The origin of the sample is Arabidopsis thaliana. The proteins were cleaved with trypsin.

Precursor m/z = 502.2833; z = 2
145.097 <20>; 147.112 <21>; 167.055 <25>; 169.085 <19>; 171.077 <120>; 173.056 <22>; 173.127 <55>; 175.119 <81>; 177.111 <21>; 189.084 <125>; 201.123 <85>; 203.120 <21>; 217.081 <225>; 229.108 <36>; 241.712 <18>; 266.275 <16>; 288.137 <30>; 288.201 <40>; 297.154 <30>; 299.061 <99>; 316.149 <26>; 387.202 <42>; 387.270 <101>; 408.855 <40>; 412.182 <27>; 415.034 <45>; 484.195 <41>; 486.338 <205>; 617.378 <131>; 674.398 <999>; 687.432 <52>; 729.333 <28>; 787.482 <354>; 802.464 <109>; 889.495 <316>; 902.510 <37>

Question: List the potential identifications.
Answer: TDIGMVVIR
Estimated confidence: 0.99
Competing matches: n/a

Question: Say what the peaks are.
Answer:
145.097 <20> unassigned; 147.112 <21> unassigned; 167.055 <25> unassigned; 169.085 <19> unassigned; 171.077 <120> unassigned; 173.056 <22> unassigned; 173.127 <55> unassigned; 175.119 <81> y1+; 177.111 <21> unassigned; 189.084 <125> a2+; 201.123 <85> unassigned; 203.120 <21> unassigned; 217.081 <225> b2+; 229.108 <36> unassigned; 241.712 <18> unassigned; 266.275 <16> unassigned; 288.137 <30> internal-GMV; 288.201 <40> y2+; 297.154 <30> unassigned; 299.061 <99> unassigned; 316.149 <26> unassigned; 387.202 <42> internal-GMVV; 387.270 <101> y3+; 408.855 <40> unassigned; 412.182 <27> unassigned; 415.034 <45> unassigned; 484.195 <41> unassigned; 486.338 <205> y4+; 617.378 <131> y5+; 674.398 <999> y6+; 687.432 <52> unassigned; 729.333 <28> unassigned; 787.482 <354> y7+; 802.464 <109> unassigned; 889.495 <316> unassigned; 902.510 <37> y8+
Probable co-eluting peptide: ISDINSLLK [z=2] - y1+ at 147.112, b2+ at 201.123, b3+ at 316.149, y6+ at 687.432, y7+ at 802.464, y8+ at 889.495